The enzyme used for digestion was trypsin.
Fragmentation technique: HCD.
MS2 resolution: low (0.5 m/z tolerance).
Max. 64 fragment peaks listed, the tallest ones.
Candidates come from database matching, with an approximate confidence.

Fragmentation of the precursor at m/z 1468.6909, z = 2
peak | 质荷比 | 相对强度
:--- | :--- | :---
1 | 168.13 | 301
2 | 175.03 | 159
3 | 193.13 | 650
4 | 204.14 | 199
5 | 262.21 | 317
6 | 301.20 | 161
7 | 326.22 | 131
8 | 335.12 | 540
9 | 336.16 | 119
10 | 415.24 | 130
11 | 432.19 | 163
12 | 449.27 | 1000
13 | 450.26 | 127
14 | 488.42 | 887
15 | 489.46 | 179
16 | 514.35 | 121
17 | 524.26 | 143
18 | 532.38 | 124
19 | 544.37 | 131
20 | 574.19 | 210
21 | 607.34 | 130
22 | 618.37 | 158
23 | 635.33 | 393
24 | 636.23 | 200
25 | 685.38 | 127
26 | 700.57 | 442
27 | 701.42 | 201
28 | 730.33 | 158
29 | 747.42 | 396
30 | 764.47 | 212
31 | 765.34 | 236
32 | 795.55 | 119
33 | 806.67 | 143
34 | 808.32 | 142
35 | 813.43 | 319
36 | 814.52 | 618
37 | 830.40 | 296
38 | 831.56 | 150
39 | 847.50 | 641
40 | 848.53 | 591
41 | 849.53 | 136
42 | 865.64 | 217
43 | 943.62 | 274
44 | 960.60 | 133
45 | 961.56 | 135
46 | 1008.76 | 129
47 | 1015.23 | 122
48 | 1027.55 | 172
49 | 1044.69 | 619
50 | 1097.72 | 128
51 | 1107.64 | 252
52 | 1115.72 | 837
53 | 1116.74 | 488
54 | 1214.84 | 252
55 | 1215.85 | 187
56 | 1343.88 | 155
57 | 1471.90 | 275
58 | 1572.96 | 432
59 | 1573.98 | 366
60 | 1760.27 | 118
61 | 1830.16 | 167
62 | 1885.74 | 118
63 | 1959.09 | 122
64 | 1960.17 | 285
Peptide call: [Carbamidomethyl]-YNNWETIEAWTEQVATENPDLISR
Posterior probability: 0.65
Alternative assignments: nothing close
Observed mass: 2935.367 Da
Labelled peaks: 193.13 [a1]; 262.21 [y2]; 335.12 [b2]; 432.19 [b3-NH3]; 449.27 [b3]; 450.26 [b3 13C]; 488.42 [y4]; 489.46 [y4 13C]; 607.34 [a4]; 618.37 [b4-NH3]; 635.33 [b4]; 636.23 [b4 13C]; 700.57 [y6]; 701.42 [y6 13C]; 747.42 [b5-NH3]; 764.47 [b5]; 814.52 [y7]; 847.50 [b6-H2O]; 865.64 [b6]; 943.62 [y8]; 960.60 [b7-H2O]; 961.56 [b7-NH3]; 1027.55 [y9-NH3 or y18-H2O(2+)]; 1044.69 [y9]; 1097.72 [y10-H2O]; 1107.64 [b8]; 1115.72 [y10]; 1116.74 [y10 13C]; 1214.84 [y11]; 1215.85 [y11 13C]; 1471.90 [y13]; 1572.96 [y14]; 1573.98 [y14 13C]; 1830.16 [y16]; 1959.09 [y17]